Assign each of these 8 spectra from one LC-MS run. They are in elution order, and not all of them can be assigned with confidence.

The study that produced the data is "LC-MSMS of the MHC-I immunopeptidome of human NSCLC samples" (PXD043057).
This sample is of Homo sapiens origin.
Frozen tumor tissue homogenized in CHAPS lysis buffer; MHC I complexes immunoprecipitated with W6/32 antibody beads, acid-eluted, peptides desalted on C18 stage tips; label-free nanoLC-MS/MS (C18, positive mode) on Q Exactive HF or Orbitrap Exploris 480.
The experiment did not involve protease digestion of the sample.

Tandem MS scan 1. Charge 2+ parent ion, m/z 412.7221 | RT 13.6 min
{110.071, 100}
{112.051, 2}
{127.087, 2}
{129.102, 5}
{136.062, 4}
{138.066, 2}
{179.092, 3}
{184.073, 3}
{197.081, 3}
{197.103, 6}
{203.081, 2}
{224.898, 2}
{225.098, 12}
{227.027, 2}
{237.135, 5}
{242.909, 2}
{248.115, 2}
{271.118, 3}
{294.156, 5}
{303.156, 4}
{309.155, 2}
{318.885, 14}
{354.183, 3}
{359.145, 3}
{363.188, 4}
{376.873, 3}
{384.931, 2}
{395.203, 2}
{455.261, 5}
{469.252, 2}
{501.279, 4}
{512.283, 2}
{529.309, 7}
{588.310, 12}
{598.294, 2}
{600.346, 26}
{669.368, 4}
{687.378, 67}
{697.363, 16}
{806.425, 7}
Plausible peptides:
1. HSAGPRTV, good
Calculated monoisotopic mass: 823.4300 Da | Source protein: Endoglin (ENG, P17813) | Protein positions: 227-234
Matched peaks: 529.309 is y5 | 600.346 is y6 | 687.378 is y7 | 225.098 is b2 | 354.183 is b7++ | 455.261 is y4-NH3 | 512.283 is y5-NH3 | 669.368 is y7-H2O | 197.103 is a2 | 110.071 is immonium H

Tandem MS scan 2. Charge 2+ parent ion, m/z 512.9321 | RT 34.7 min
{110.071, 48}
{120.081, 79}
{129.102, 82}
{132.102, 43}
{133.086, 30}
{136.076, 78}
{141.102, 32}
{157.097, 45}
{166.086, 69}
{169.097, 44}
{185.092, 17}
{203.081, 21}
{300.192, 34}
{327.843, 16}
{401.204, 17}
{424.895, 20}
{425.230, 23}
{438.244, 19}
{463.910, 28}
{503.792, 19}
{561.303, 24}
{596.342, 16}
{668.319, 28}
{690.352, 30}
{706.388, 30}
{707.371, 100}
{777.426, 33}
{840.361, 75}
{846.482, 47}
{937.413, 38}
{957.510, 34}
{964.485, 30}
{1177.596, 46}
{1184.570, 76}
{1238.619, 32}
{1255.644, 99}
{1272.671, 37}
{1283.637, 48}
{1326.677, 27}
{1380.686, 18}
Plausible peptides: unassigned

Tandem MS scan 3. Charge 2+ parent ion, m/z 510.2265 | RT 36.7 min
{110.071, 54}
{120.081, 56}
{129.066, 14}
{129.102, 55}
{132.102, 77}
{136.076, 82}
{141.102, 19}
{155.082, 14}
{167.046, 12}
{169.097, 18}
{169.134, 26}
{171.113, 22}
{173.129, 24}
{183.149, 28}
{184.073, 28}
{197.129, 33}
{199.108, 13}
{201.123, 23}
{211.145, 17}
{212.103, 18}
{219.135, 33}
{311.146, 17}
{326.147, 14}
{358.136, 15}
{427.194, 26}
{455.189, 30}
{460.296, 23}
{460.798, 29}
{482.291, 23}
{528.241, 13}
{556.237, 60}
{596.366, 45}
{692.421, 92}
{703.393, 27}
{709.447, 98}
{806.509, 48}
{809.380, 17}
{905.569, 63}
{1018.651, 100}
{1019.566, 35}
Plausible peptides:
1. TPNNEMNSL, good
Calculated monoisotopic mass: 1018.4390 Da | Source protein: Mediator of RNA polymerase II transcription subunit 12 (MED12, Q93074) | Protein positions: 1370-1378
Matched peaks: 132.102 is y1 | 219.135 is y2 | 199.108 is b2 | 427.194 is b4 | 556.237 is b5 | 201.123 is y2-H2O | 171.113 is a2 | 528.241 is a5

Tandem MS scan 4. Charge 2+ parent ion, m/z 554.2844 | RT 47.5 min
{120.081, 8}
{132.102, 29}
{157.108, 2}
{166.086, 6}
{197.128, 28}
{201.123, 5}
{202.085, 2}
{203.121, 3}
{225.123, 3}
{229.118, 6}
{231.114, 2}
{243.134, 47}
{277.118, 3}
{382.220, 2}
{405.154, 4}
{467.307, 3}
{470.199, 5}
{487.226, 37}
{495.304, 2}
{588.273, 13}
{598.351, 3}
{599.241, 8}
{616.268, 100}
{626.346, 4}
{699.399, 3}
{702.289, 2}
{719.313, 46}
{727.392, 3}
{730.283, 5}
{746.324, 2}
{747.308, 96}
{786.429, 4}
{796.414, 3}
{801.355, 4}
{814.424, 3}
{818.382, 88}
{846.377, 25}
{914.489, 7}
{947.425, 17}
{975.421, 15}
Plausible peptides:
1. RPQLMTSQF, good
Calculated monoisotopic mass: 1106.5543 Da | Source protein: Protein zer-1 homolog (ZER1, Q7Z7L7) | Protein positions: 605-613
Matched peaks: 166.086 is y1 | 382.220 is b3 | 495.304 is b4 | 626.346 is b5 | 727.392 is b6 | 814.424 is b7 | 277.118 is y2-NH3 | 796.414 is b7-H2O | 467.307 is a4 | 598.351 is a5 | 699.399 is a6 | 786.429 is a7 | 120.081 is immonium F
Likely interfering peptide: RNTDEMVEL (2+, m/z 553.76): 132.102 is y1 | 487.226 is b4 | 616.268 is b5 | 747.308 is b6 | 846.377 is b7 | 975.421 is b8

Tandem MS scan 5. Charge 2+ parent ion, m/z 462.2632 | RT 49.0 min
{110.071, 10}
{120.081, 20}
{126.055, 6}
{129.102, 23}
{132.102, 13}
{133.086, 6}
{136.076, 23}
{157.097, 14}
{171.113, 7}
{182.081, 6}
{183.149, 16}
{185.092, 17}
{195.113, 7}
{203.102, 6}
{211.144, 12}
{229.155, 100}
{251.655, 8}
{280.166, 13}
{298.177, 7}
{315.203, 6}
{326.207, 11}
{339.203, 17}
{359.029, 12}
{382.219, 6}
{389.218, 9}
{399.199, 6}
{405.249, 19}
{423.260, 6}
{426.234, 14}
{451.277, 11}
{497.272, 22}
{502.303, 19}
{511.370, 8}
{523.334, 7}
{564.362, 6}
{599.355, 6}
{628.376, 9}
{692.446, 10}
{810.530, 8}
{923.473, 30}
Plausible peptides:
1. SPLQAPTPL, good
Calculated monoisotopic mass: 922.5124 Da | Source protein: Eukaryotic translation initiation factor 4 gamma 1 (EIF4G1, Q04637) | Protein positions: 343-351
Matched peaks: 132.102 is y1 | 229.155 is y2 | 185.092 is b2 | 298.177 is b3 | 426.234 is b4 | 497.272 is b5 | 211.144 is y2-H2O | 280.166 is b3-H2O | 157.097 is a2 | 339.203 is int(PLQ)

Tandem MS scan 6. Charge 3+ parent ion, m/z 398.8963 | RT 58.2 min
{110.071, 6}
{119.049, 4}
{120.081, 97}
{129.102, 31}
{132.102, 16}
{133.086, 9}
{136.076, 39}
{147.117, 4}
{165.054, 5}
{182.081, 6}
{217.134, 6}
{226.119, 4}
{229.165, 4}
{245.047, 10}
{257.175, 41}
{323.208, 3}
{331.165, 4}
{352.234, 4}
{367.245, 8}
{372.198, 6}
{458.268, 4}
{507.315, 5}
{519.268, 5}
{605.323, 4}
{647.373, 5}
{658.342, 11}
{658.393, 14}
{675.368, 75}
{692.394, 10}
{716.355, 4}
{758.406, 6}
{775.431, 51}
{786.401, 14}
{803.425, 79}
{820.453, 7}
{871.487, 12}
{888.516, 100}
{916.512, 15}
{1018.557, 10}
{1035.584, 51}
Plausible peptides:
1. RSQFRQIFL, good
Calculated monoisotopic mass: 1193.6669 Da | Source protein: Phenylalanine--tRNA ligase alpha subunit (FARSA, Q9Y285) | Protein positions: 231-239
Matched peaks: 132.102 is y1 | 372.198 is b3 | 519.268 is b4 | 675.368 is b5 | 803.425 is b6 | 916.512 is b7 | 658.342 is b5-NH3 | 786.401 is b6-NH3 | 647.373 is a5 | 775.431 is a6 | 888.516 is a7 | 120.081 is immonium F

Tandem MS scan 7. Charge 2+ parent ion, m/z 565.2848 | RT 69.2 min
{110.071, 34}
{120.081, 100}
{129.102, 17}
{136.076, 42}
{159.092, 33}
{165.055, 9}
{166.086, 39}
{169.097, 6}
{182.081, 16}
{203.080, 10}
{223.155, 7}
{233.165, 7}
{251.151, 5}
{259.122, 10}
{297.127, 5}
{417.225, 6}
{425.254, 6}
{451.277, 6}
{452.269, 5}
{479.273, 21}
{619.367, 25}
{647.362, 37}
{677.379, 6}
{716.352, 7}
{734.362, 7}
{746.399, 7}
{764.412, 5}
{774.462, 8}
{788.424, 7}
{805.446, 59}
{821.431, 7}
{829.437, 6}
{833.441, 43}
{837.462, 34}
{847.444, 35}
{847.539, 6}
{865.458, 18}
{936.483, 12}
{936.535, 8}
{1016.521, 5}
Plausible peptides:
1. RPPQPAWMF, good
Calculated monoisotopic mass: 1128.5539 Da | Source protein: Mucin-4 (MUC4, Q99102) | Protein positions: 4677-4685
Matched peaks: 166.086 is y1 | 297.127 is y2 | 479.273 is b4 | 647.362 is b6 | 833.441 is b7 | 417.225 is b7++ | 451.277 is a4 | 619.367 is a6 | 805.446 is a7 | 120.081 is immonium F | 159.092 is immonium W
Likely interfering peptide: IPRYFSTVF (2+, m/z 565.31): 677.379 is b5 | 764.412 is b6 | 865.458 is b7 | 1016.521 is y8

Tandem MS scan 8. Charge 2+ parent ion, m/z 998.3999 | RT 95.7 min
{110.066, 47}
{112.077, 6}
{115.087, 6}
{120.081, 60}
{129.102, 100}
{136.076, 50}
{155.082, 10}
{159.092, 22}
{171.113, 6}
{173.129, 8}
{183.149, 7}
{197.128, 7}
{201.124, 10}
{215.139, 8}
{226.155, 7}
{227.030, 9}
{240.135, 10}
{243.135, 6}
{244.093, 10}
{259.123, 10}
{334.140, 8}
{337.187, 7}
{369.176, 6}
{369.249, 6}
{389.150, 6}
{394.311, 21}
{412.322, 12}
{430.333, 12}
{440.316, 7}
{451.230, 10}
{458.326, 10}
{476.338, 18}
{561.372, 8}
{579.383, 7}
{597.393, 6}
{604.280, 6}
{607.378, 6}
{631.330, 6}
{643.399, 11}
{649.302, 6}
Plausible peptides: unidentified